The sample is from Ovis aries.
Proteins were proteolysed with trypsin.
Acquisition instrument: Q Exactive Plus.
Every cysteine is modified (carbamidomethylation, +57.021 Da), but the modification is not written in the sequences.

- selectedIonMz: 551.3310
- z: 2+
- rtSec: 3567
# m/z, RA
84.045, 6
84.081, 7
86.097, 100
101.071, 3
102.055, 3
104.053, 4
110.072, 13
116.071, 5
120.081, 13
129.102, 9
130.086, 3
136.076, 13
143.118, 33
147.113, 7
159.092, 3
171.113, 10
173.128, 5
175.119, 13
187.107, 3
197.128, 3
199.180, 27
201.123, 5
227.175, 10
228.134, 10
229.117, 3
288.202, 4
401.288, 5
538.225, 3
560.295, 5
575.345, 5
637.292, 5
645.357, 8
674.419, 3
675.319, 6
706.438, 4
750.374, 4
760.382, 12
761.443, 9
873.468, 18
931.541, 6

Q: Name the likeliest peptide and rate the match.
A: GIGLSVTDLVK
Posterior probability: 0.99

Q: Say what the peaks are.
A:
84.081 → immonium K-17
86.097 → immonium L/I
129.102 → y1-18
130.086 → y1-17
143.118 → a2
147.113 → y1
171.113 → b2
173.128 → internal LS-28
187.107 → internal SV
201.123 → internal LS
228.134 → b3
229.117 → internal DL
575.345 → y5
674.419 → y6
761.443 → y7
931.541 → y9

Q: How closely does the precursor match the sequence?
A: The m/z should be 551.3293 in theory, so the error is +3.0 ppm.

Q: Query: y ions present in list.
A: y1, y5, y6, y7 and y9.

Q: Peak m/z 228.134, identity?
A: The signal at m/z 228.134 corresponds to b3, namely the first 3 residues (GIG), charge 1+.